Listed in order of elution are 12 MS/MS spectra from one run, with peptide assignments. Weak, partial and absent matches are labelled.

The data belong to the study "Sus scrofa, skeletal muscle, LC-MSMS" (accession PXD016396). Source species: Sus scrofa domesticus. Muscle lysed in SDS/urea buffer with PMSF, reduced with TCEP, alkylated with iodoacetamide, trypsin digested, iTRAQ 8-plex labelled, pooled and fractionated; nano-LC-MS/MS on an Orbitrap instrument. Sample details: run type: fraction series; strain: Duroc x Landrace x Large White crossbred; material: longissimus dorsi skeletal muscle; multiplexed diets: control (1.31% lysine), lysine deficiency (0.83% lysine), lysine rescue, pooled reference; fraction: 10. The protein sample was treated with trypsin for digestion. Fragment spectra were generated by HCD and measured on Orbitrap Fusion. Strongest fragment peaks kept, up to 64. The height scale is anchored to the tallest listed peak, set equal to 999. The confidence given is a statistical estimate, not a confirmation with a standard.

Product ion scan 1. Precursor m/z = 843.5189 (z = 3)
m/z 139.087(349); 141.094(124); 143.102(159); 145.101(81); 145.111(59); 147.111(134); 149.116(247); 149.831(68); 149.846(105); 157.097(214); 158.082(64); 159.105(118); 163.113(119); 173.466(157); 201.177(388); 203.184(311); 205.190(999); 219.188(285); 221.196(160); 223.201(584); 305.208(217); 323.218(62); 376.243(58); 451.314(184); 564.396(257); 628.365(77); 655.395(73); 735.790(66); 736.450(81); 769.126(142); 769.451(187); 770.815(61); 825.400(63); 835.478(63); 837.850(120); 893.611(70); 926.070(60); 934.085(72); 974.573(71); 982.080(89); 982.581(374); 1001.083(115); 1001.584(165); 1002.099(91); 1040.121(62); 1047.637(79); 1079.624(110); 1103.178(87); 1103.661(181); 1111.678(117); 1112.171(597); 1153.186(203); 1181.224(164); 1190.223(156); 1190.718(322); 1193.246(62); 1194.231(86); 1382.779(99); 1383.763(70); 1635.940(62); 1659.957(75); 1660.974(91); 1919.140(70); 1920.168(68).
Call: [+304.2054]-K[+304.2054]RPPAK[+304.2054]EEDLK[+304.2054] as its M+1 isotope [50%]; or none of these [50%]
What each peak is: cleaved tag 305.208, y1 451.314, y2 564.396, y8 2+ 769.451, b2 893.611, b9 2+ 982.581

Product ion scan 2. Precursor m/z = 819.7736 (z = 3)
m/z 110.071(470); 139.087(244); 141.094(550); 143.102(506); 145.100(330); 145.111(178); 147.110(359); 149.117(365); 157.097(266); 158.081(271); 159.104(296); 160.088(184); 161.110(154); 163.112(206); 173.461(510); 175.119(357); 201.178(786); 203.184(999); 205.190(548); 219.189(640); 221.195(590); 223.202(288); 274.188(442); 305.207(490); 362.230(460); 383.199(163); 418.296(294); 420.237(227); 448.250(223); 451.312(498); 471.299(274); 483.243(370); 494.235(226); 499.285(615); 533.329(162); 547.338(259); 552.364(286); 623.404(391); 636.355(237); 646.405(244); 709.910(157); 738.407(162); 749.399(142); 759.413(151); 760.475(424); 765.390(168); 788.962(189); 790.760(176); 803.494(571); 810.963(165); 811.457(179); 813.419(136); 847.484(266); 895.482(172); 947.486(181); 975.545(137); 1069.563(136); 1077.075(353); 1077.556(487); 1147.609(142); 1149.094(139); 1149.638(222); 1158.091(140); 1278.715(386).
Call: [+304.2054]-GHHEAELTPLAQSHATK[+304.2054] with a sodium ion in place of a proton (+21.982 Da) (unlocalised) [90%]
What each peak is: imm(H) 110.071, b1 362.230, b4 2+ 383.199, y1 451.312, a2 471.299, b6 2+ 494.235, b2 499.285, y2 552.364, y3 623.404, b3 636.355, y4 760.475, b4 765.390, y12 2+ 811.457, y5 847.484, y6 975.545

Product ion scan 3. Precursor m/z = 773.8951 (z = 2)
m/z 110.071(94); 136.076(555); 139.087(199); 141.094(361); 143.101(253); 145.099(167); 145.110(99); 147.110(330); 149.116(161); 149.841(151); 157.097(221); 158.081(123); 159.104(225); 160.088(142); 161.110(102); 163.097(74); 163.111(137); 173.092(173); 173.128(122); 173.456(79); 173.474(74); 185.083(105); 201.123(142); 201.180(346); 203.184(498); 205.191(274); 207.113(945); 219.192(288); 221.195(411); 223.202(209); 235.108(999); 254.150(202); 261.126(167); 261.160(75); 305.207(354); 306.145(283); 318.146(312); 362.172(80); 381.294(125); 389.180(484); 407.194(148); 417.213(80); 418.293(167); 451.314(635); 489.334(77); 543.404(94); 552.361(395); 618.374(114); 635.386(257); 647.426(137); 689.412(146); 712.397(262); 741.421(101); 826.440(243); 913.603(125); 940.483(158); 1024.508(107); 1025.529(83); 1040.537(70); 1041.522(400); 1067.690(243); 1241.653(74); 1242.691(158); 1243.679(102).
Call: AYATVTNNC[+57.0215]TK[+304.2054] [99%]
What each peak is: imm(Y) 136.076, a2 207.113, b2 235.108, b3 306.145, b4-H2O 389.180, b4 407.194, y1 451.314, y2 552.361, y3 712.397, y4 826.440, y5 940.483, y6-NH3 1024.508, y6 1041.522, y8 1241.653

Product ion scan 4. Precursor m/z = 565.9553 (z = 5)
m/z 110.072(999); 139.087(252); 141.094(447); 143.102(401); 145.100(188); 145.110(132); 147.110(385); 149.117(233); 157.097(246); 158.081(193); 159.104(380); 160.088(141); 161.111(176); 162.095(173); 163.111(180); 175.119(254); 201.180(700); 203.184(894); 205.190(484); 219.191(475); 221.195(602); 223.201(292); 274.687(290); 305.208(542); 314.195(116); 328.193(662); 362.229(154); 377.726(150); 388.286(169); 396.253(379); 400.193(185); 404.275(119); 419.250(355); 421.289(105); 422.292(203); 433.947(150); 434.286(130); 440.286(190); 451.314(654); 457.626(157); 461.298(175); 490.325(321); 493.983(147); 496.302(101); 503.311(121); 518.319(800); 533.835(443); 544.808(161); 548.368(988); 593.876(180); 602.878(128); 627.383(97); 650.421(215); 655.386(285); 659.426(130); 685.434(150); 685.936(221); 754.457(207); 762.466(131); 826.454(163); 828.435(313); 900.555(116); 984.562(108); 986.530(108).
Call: [+304.2054]-GGVHVK[+304.2054]LAHLSK[+304.2054]HPK[+304.2054] as its M+1 isotope [99%]
What each peak is: imm(H) 110.072, internal GV 157.097, y2 2+ 274.687, cleaved tag 305.208, b4 2+ 328.193, b1 362.229, b5 2+ 377.726, b6 3+ 396.253, b2 419.250, b7 3+ 433.947, y1-NH3 434.286, y1 451.314, b8 3+ 457.626, a3 490.325, b9 3+ 503.311, b3 518.319, y2 548.368, b6 2+ 593.876, y5 2+ 602.878, a4 627.383, b7 2+ 650.421, b4 655.386, y6 2+ 659.426, y3 685.434, b8 2+ 685.936, b5 754.457

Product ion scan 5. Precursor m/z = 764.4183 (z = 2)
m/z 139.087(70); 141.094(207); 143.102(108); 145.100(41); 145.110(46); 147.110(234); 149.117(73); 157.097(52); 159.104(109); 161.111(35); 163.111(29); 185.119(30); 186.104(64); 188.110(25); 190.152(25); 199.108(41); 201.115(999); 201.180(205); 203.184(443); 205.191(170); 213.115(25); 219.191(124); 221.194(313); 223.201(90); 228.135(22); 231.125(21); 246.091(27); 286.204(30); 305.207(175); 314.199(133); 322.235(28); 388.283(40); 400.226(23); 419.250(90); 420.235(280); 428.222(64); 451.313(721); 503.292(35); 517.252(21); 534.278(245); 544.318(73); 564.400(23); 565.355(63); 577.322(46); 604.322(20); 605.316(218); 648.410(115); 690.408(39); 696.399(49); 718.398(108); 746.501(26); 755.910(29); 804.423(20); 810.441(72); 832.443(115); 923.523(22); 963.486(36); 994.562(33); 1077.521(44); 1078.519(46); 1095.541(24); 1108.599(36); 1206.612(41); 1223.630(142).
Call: [+304.2054]-N[+0.9840]NAINMNK[+304.2054] [50%]; or [+304.2054]-N[+0.9840]NALNMNK[+304.2054] [50%]
The sequence fits with Ile and with Leu.
What each peak is, taking the likeliest candidate: b1 420.235, y1 451.313, b2-NH3 517.252, b2 534.278, y2 565.355, a3 577.322, b3 605.316, a4 690.408, y3 696.399, b4 718.398, p-NH3 2+ 755.910, y4 810.441, b5 832.443, y5 923.523, b6 963.486, y6 994.562, b7 1077.521, b7 isotope 1078.519, y7 1108.599

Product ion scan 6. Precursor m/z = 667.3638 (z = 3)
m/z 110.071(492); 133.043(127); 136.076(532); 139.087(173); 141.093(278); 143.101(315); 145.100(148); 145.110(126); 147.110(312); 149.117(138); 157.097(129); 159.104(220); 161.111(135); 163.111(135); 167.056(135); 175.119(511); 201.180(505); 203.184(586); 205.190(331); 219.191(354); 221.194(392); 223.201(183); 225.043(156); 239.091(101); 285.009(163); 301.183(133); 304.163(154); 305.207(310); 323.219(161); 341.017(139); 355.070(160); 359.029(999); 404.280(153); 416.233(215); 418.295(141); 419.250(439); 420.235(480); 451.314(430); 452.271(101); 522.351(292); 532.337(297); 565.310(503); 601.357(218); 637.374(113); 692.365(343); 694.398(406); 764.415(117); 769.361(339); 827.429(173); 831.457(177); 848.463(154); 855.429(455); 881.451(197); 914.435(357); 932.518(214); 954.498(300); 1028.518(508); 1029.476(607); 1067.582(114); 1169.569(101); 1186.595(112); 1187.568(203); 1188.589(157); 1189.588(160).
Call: [+304.2054]-NIC[+57.0215]YVITHGDAK[+304.2054] as its M+1 isotope [99%]
What each peak is: imm(H) 110.071, imm(C(cam)) 133.043, imm(Y) 136.076, y5 2+ 416.233, b1 419.250, y1 451.314, y2 522.351, b2 532.337, y3 637.374, b3 692.365, y4 694.398, a4 827.429, y5 831.457, b4 855.429, b5 954.498, b6 1067.582

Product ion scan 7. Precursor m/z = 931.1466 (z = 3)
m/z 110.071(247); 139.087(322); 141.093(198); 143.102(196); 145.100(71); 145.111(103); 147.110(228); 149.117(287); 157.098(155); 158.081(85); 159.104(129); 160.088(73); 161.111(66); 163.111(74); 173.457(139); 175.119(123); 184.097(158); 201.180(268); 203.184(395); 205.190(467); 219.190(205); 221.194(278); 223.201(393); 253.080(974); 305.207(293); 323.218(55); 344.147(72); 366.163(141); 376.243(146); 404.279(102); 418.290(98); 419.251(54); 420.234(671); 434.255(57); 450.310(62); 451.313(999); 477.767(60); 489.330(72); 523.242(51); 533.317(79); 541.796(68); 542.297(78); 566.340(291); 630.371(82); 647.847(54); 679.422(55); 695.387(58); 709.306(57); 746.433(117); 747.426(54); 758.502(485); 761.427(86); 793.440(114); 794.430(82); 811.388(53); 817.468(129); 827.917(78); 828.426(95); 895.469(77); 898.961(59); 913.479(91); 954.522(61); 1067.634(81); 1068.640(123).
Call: [+304.2054]-ALQEAHQQTLDDLQAEEDK[+304.2054] as its M+1 isotope [95%]
What each peak is: imm(H) 110.071, internal LDD 344.147, b1 376.243, y1 451.313, b6 2+ 477.767, b2 489.330, b7 2+ 541.796, b7 2+ isotope 542.297, y2 566.340, b9-NH3 2+ 647.847, y3 695.387, b4 746.433, b5 817.468, b12 2+ 827.917, b12 2+ isotope 828.426, y5 895.469, b6 954.522

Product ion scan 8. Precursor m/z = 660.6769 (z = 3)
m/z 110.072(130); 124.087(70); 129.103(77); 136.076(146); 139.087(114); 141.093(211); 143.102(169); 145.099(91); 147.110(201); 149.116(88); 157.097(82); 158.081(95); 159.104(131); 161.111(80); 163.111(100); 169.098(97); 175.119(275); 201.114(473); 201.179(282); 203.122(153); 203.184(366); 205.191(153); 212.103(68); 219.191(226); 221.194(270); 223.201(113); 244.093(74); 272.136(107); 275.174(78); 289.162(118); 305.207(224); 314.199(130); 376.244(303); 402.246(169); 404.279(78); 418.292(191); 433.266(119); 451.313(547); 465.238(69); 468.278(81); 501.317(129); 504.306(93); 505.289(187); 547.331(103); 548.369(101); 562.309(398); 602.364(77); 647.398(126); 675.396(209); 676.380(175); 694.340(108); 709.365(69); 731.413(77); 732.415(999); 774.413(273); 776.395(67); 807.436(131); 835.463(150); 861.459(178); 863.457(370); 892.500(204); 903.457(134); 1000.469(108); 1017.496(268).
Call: [+304.2054]-AEGLGMVNEDGTVINR as its M+1 isotope [99%]
What each peak is: y1 175.119, y2-NH3 272.136, y2 289.162, b1 376.244, y3 402.246, y4 501.317, b2 505.289, b3 562.309, y5 602.364, a4 647.398, b4 675.396, y13 2+ 709.365, b5 732.415, y7 774.413, a6 835.463, b6 863.457, y8 903.457, y9-NH3 1000.469, y9 1017.496

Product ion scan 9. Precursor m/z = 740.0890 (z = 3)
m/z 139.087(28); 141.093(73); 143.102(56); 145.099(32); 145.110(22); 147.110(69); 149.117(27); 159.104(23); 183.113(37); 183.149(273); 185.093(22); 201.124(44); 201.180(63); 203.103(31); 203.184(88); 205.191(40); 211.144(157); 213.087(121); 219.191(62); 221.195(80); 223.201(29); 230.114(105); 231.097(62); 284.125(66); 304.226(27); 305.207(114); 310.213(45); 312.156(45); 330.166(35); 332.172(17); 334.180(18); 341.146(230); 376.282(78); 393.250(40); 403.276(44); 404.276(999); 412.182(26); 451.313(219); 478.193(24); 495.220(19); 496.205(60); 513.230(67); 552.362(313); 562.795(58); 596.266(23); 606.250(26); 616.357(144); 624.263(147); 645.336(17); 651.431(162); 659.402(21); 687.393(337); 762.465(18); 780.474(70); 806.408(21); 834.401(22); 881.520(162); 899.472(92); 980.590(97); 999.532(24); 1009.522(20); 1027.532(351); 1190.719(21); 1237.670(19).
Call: [+304.2054]-VPDAPDQPIVTEVTK[+304.2054] as its M+1 isotope [99%]
What each peak is: internal VT-H2O 183.113, internal PI-CO 183.149, internal PD-CO 185.093, internal VT 201.124, internal TE-CO 203.103, internal PI 211.144, internal PD 213.087, internal TE 231.097, internal PDA 284.125, internal PIV 310.213, internal VTE-H2O 312.156, internal VTE 330.166, internal PDQ 341.146, a1 376.282, b1 404.276, internal APDQ 412.182, y1 451.313, internal PDAPD 496.205, y2 552.362, b3 616.357, internal PDAPDQ 624.263, y3 651.431, a4 659.402, b4 687.393, y4-H2O 762.465, y4 780.474, y5 881.520, b6 899.472, y6 980.590, a7 999.532, b7-H2O 1009.522, b7 1027.532, y8 1190.719, b9 1237.670

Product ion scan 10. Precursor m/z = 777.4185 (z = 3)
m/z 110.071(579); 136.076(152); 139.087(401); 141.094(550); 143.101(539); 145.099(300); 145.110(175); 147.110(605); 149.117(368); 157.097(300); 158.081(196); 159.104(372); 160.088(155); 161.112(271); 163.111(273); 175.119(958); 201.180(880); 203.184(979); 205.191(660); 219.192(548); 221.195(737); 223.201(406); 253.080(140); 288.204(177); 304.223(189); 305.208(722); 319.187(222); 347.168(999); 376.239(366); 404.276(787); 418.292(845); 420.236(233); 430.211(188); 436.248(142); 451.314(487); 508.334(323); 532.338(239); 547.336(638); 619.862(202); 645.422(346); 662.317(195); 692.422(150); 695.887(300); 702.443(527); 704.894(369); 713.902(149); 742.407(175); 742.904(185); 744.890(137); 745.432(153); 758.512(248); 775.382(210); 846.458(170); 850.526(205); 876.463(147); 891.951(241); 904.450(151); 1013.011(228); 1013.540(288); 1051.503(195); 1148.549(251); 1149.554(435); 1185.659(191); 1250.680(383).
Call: [+304.2054]-LEPSDK[+304.2054]FEISIDGDR as its M+1 isotope [99%]
What each peak is: y1 175.119, y3 347.168, b1 418.292, b2 547.336, y6 662.317, b7-NH3 2+ 704.894, y10 2+ 742.407, y10 2+ isotope 742.904, y7 775.382, b5 846.458, y13 2+ 891.951, y8 904.450, y9 1051.503

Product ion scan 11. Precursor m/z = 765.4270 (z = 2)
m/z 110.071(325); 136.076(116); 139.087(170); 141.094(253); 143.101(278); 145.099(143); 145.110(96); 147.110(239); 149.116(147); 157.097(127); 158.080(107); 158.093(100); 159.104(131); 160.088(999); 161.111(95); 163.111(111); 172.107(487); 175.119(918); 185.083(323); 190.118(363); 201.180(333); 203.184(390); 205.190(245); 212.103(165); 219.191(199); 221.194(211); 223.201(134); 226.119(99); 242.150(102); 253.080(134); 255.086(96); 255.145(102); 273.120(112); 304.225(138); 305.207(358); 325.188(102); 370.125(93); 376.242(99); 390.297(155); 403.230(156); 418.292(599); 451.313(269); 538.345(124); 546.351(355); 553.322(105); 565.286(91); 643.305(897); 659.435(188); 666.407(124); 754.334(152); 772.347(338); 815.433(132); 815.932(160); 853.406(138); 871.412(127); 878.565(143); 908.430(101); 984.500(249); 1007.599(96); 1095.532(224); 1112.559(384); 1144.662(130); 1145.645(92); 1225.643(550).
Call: [+304.2054]-IQLVEE[-18.0106]ELDR [40%]; or [+304.2054]-IQLVEEE[-18.0106]LDR [40%]; or [+304.2054]-IQLVE[-18.0106]EELDR [5%]; or none of these [15%]
Localization is not certain.
What each peak is, taking the likeliest candidate: y1-NH3 158.093, y1 175.119, y2-NH3 273.120, internal EE[-18.0106]E 370.125, a1 390.297, y3 403.230, b1 418.292, b2 546.351, y5 643.305, b3 659.435, y6-H2O 754.334, y6 772.347, y7-H2O 853.406, y7 871.412, y8 984.500, y9-NH3 1095.532, y9 1112.559

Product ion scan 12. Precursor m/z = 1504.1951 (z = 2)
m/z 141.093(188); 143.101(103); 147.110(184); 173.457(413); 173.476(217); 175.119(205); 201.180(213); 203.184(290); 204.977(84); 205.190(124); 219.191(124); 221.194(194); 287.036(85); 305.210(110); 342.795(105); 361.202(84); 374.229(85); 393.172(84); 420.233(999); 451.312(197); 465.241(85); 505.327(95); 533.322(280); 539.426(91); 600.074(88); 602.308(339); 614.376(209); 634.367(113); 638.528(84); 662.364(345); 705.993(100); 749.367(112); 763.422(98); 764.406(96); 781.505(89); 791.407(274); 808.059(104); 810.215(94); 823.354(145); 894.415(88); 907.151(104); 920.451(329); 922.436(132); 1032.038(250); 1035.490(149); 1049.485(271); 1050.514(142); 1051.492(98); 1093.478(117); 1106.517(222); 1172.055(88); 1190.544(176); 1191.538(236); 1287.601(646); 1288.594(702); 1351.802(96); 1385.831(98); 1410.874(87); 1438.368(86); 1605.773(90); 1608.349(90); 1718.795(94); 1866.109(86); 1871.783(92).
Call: [+304.2054]-DLEEEEGPGSGGSGLPPPSC[+57.0215]FPGSWR as its M+2 isotope [99%]
What each peak is: y1 175.119, cleaved tag 305.210, y2 361.202, b1 420.233, a2 505.327, b2 533.322, y5 602.308, a3 634.367, b3 662.364, y6 749.367, b4 791.407, b5 920.451, b6 1049.485, y9 1093.478, b7 1106.517, y10 1190.544, y10 isotope 1191.538, y11 1287.601, y11 isotope 1288.594, b15 1718.795